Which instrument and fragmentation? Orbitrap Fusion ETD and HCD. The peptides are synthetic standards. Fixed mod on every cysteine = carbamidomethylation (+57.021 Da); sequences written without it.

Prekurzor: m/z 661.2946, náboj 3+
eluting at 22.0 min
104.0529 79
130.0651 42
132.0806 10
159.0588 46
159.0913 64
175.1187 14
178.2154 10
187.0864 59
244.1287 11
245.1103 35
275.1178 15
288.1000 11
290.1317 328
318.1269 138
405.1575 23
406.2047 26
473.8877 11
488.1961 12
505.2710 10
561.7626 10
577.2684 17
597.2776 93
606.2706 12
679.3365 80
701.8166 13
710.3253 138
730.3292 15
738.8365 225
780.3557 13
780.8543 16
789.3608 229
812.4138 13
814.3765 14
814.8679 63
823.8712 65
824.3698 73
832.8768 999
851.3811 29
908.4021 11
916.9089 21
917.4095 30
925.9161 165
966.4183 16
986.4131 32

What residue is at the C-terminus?
Arginine, written R.

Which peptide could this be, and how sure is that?
MWSTGPEARDGDSSVSSGR - 0.99

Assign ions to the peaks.
y1 (175.1187); y4 (406.2047); y5 (505.2710); y7 (679.3365); y9 (851.3811); y10 (966.4183); y11++ (561.7626); y12++ (597.2776); y14++ (710.3253); y15++ (738.8365); y16++ (789.3608); y17++ (832.8768); y18++ (925.9161); b2 (318.1269); b3 (405.1575); y14-NH3++ (701.8166); y15-NH3++ (730.3292); y16-NH3++ (780.8543); y17-NH3++ (824.3698); y18-H2O++ (916.9089); y18-NH3++ (917.4095); b4-H2O (488.1961); a2 (290.1317); imm M (104.0529); imm W (159.0913)